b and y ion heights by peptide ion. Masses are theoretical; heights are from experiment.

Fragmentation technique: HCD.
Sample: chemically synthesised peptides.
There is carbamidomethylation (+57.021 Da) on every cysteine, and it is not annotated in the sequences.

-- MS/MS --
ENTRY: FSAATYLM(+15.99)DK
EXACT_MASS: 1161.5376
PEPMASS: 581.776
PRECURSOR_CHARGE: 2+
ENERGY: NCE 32
#m/z  Int.  Annotation
147.1128  82  y1
235.1077  680  b2
262.1397  124  y2
306.1448  268  b3
343.1649  31  y5^2
377.1819  82  b4
393.6888  52  y6^2
409.1751  443  y3
429.2073  31  y7^2
478.2296  10  b5
522.2592  536  y4
685.3225  587  y5
786.3702  959  y6
857.4073  773  y7
928.4445  1000  y8
1015.4765  598  y9

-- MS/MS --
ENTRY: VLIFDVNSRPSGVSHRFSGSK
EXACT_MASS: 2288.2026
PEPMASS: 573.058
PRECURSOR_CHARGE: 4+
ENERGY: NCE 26
#m/z  Int.  Annotation
213.1598  230  b2
326.2438  30  b3
534.9413  10  y15^3
567.9642  60  y16^3
606.3065  160  y17^3
623.3204  10  y12^2
655.3293  620  y18^3
693.0240  1000  y19^3
730.7187  100  y20^3
801.9084  20  y15^2
851.4426  20  y16^2
908.9561  70  y17^2
982.4903  60  y18^2

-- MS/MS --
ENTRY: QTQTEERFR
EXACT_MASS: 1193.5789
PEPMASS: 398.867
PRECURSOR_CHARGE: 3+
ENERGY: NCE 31
#m/z  Int.  Annotation
175.1190  247  y1
230.1135  91  b2
239.6479  156  y3^2
304.1692  779  y4^2
322.1874  117  y2
368.6905  299  y5^2
419.2143  1000  y6^2
478.2885  13  y3
483.2436  727  y7^2
510.7409  26  b8^2
533.7675  428  y8^2
607.3311  13  y4
837.4213  13  y6

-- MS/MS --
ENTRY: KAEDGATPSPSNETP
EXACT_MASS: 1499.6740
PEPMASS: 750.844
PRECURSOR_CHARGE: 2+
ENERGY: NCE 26
#m/z  Int.  Annotation
116.0706  760  y1
200.1394  20  b2
217.1183  480  y2
329.1819  50  b3
346.1609  30  y3
444.2089  100  b4
477.7300  20  b10^2
501.2303  50  b5
521.2460  30  b11^2
547.2358  20  y5
572.2675  410  b6
578.2675  90  b12^2
642.7888  880  b13^2
644.2886  210  y6
673.3151  970  b7
693.3126  1000  b14^2
731.3206  30  y7
770.3679  50  b8
828.3734  340  y8
857.4000  670  b9
929.4211  110  y9
954.4527  20  b10
1041.4847  150  b11
1057.4796  10  y11
1155.5277  100  b12
1284.5702  220  b13
1385.6179  240  b14

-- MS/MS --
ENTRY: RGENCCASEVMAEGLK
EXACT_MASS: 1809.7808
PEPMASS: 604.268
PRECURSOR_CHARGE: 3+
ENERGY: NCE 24
#m/z  Int.  Annotation
147.1128  300  y1
309.1266  200  b5^2
317.2183  150  y3
324.6729  60  y6^2
374.2071  160  y7^2
389.1420  160  b6^2
424.6605  180  b7^2
446.2609  90  y4
457.2154  160  b4
468.1765  180  b8^2
482.2444  140  y9^2
517.2980  370  y5
532.6978  130  b9^2
617.2460  230  b5
648.3385  1000  y6
747.4069  770  y7
777.2767  190  b6
848.3138  410  b7
876.4495  490  y8
935.3458  80  b8
963.4816  820  y9
1034.5187  250  y10
1064.3884  310  b9
1163.4568  60  b10

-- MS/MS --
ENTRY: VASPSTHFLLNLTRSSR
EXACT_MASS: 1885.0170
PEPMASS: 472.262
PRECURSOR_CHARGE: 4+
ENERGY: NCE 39
#m/z  Int.  Annotation
169.0996  20  y4^3
171.1128  270  b2
175.1190  170  y1
258.1448  50  b3
262.1510  30  y2
303.6695  10  y5^2
349.1830  50  y3
360.2116  20  y6^2
417.2330  60  y7^2
448.5896  240  y11^3
473.7751  200  y8^2
482.2722  40  y12^3
505.2841  40  y4
511.2828  90  y13^3
527.2900  10  b10^2
530.3171  450  y9^2
543.6337  120  y14^3
572.6444  30  y15^3
584.3115  10  b11^2
603.8513  1000  y10^2
606.3318  20  y5
672.3807  450  y11^2
719.4158  20  y6
722.9046  230  y12^2
766.4206  450  y13^2
814.9470  110  y14^2
827.4046  10  b8
833.4588  40  y7
946.5428  30  y8
1059.6270  20  y9
1206.6953  20  y10

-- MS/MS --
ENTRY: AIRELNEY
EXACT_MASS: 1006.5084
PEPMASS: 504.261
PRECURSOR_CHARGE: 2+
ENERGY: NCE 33
#m/z  Int.  Annotation
182.0812  810  y1
185.1284  70  b2
235.6397  10  b4^2
292.1818  10  b5^2
311.1237  20  y2
341.2296  130  b3
349.2032  30  b6^2
413.7245  50  b7^2
470.2722  200  b4
583.3562  340  b5
697.3992  1000  b6
823.3945  220  y6
826.4418  820  b7
936.4785  20  y7

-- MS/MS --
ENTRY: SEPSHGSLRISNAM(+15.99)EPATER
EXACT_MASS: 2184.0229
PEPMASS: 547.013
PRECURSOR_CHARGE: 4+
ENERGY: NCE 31
#m/z  Int.  Annotation
175.1190  100  y1
217.0819  210  b2
287.1532  350  y5^2
304.1616  20  y2
405.2092  150  y3
422.5460  10  b12^3
446.2250  20  b13^3
476.2463  210  y4
538.2256  30  b5
573.2991  1000  y5
576.2938  20  b11^2
595.6285  110  y16^3
624.6391  50  y17^3
633.3153  260  b12^2
656.9901  180  y18^3
668.8339  610  b13^2
702.3417  160  y6
742.3516  190  b14^2
806.8729  80  b15^2
824.4096  80  y15^2
849.3771  10  y7
892.9390  20  y16^2
936.4551  20  y17^2

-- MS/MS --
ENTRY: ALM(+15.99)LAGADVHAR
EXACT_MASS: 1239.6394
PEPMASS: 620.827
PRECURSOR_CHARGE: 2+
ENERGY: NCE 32
#m/z  Int.  Annotation
175.1190  60  y1
185.1284  140  b2
246.1561  70  y2
332.1638  560  b3
363.1881  10  y7^2
383.2150  80  y3
398.7067  30  y8^2
445.2479  90  b4
455.2487  20  y9^2
482.2834  240  y4
516.2850  40  b5
528.7664  150  y10^2
585.3084  20  y11^2
597.3104  110  y5
668.3475  120  y6
725.3689  1000  y7
796.4060  910  y8
909.4901  580  y9
1056.5255  80  y10

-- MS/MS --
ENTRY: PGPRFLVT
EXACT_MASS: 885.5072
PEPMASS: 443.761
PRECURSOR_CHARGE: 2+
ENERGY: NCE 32
#m/z  Int.  Annotation
120.0655  390  y1
155.0815  80  b2
204.6213  20  b4^2
219.1339  80  y2
278.1555  80  b5^2
334.6976  410  b6^2
384.2318  50  b7^2
408.2354  70  b4
555.3038  160  b5
668.3879  1000  b6
732.4403  170  y6
767.4563  290  b7
789.4617  360  y7

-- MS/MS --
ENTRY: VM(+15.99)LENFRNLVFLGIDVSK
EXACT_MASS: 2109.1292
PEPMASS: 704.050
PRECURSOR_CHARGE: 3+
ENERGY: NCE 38
#m/z  Int.  Annotation
147.1128  342  y1
234.1448  1000  y2
247.1111  659  b2
333.2133  415  y3
360.1952  98  b3
448.2402  415  y4
510.7502  171  b8^2
561.3243  98  y5
567.2922  122  b9^2
618.3457  537  y6
731.4298  219  y7
875.9780  49  y15^2
878.4982  317  y8
932.5200  73  y16^2
977.5666  73  y9
1020.4931  171  b8
1133.5771  268  b9
1232.6456  49  b10

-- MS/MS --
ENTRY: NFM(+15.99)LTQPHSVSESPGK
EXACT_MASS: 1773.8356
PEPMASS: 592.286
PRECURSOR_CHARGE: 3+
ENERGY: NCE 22
#m/z  Int.  Annotation
262.1186  210  b2
301.1870  30  y3
388.2191  30  y4
409.1540  150  b3
464.2302  30  y9^2
493.2317  10  b8^2
512.7565  230  y10^2
522.2381  50  b4
576.7858  110  y11^2
586.2819  150  b10^2
604.2937  20  y6
623.2858  30  b5
627.3097  350  y12^2
683.8517  540  y13^2
703.3621  10  y7
751.3444  20  b6
757.3694  1000  y14^2
790.3941  30  y8
830.9036  20  y15^2
1024.5059  40  y10

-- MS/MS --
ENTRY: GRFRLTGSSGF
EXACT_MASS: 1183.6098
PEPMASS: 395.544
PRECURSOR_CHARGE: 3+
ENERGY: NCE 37
#m/z  Int.  Annotation
166.0863  1000  y1
214.1299  70  b2
223.1077  160  y2
259.1533  160  b4^2
366.2192  30  b6^2
394.7299  100  b7^2
438.2459  130  b8^2
481.7620  170  b9^2
510.2727  120  b10^2
788.4526  20  b7

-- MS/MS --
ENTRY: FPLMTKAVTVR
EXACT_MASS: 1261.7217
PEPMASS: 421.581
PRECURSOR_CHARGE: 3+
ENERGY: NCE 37
#m/z  Int.  Annotation
175.1190  550  y1
237.6554  20  y4^2
245.1284  180  b2
274.1874  110  y2
337.2214  130  y6^2
358.2125  80  b3
375.2350  500  y3
387.7452  90  y7^2
453.2655  90  y8^2
474.3035  490  y4
489.2530  20  b4
509.8075  70  y9^2
545.3406  1000  y5
558.3339  20  y10^2
673.4355  370  y6
774.4832  520  y7
888.5012  20  b8
905.5237  280  y8
1018.6078  80  y9